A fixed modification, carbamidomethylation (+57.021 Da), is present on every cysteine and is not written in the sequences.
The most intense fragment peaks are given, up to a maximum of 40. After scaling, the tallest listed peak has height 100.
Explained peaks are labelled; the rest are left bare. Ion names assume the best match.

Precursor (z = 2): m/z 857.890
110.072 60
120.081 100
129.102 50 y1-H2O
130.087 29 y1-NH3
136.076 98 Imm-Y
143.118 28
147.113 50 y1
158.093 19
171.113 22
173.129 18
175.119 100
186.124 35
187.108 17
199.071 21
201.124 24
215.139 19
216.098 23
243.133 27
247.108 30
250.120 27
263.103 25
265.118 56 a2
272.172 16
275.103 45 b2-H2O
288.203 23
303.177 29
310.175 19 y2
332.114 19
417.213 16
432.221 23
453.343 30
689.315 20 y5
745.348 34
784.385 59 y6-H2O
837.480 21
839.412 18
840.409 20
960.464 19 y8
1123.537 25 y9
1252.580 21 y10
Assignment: EYGLEYTGLTDYYK [more likely than not]
Observed mass: 1713.765 Da

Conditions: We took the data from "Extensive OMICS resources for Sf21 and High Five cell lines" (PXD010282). Species listed for the study: Spodoptera frugiperda and Trichoplusia ni. Sample conditions: strain: Sf21; material: cells; extract: tryptic peptides, high pH reversed-phase prefractionated; method: MaxQuant Andromeda peak list, HCD FTMS. Cleavage enzyme: trypsin. Peaks come from MaxQuant's processed lists, in which most multiply charged fragments are given as 1+.